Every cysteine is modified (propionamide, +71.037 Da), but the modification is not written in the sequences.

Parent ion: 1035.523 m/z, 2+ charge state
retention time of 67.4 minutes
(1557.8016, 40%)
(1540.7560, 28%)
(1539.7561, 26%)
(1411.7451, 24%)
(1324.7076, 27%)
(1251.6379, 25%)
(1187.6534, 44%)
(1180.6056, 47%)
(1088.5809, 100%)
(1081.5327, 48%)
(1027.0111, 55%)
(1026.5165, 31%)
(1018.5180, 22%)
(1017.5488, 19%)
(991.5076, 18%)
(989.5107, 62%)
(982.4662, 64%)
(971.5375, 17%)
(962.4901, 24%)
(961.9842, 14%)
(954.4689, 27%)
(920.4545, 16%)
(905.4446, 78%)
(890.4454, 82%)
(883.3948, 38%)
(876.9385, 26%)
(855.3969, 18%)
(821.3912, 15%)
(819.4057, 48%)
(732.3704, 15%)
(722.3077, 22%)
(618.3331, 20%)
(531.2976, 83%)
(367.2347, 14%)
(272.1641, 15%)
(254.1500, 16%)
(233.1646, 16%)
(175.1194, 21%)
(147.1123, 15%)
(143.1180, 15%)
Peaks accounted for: 147.11 -> y(1); 531.30 -> y(4); 618.33 -> y(5); 732.37 -> y(6); 819.41 -> y(7); 890.45 -> y(8); 989.51 -> y(9); 1088.58 -> y(10); 1187.65 -> y(11); 1324.71 -> y(12); 1411.75 -> y(13); 876.94 -> y(16)²⁺; 905.44 -> y(17)²⁺; 961.98 -> y(18)²⁺; 883.39 -> b(8); 982.47 -> b(9); 1081.53 -> b(10); 1180.61 -> b(11); 1251.64 -> b(12); 1539.76 -> b(15); 233.16 -> a(2); 855.40 -> a(8); 954.47 -> a(9); 1026.52 -> parent-H2O²⁺; 1027.01 -> parent-NH3²⁺; 962.49 -> y(18)²⁺ isotope; 1540.76 -> b(15) isotope
Putative peptide: FLGPEDSHVVVASNSPCLK (0.99)
Chemical formula: C91H144N24O29S | Intensity explained: 81% | Cleavages seen: 14 of 18 | Taxon: Homo sapiens

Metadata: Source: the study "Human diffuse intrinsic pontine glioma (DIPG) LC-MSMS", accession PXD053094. Material from Homo sapiens was analysed. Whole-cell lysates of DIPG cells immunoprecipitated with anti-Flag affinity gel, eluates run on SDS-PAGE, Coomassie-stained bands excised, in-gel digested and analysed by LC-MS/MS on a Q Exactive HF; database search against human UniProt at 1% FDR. Proteins were subjected to digestion with trypsin. Instrument used: Q Exactive HF. Fragmentation used: HCD.